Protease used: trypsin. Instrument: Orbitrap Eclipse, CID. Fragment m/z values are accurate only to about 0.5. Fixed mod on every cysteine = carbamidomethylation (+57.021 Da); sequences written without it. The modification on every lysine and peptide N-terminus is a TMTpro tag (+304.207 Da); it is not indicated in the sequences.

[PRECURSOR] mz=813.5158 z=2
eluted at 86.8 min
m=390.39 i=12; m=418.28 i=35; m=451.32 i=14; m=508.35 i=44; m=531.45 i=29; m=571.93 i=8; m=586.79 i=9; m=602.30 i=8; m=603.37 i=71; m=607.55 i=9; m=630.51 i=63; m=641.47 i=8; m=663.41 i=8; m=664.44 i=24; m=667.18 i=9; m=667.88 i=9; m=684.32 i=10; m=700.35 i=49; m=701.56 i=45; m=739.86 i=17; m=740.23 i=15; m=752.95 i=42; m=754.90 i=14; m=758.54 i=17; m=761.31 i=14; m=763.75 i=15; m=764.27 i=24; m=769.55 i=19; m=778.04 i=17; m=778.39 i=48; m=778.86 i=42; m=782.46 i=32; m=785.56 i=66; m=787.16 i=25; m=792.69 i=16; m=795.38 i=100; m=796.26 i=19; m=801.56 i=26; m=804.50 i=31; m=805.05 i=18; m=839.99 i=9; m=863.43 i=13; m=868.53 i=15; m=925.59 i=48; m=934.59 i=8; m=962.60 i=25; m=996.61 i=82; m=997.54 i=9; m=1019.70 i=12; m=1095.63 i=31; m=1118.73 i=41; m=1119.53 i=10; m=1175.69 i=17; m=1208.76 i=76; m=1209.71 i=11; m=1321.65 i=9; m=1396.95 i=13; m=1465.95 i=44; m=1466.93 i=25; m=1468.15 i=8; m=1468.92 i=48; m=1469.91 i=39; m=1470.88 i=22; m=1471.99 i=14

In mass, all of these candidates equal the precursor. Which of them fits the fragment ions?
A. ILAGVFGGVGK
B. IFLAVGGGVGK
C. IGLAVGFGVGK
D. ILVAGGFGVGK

Option: D; peptide: ILVAGGFGVGK. Matched b and y ions per candidate: 15 for A, 12 for B, 12 for C and 18 for D.

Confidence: probable, 95%
Peak assignments:
ion	m/z
y1	451.32
y2	508.35
y3	607.55
y4	664.44
y6	868.53
y7	925.59
y8	996.61
y9	1095.63
y10	1208.76
b1	418.28
b2	531.45
b3	630.51
b5	758.54
b7	962.60
b8	1019.70
b9	1118.73
b10	1175.69
a1	390.39
a3	602.30
a7	934.59
p-H2O++	804.50
y8 isotope	997.54
y10 isotope	1209.71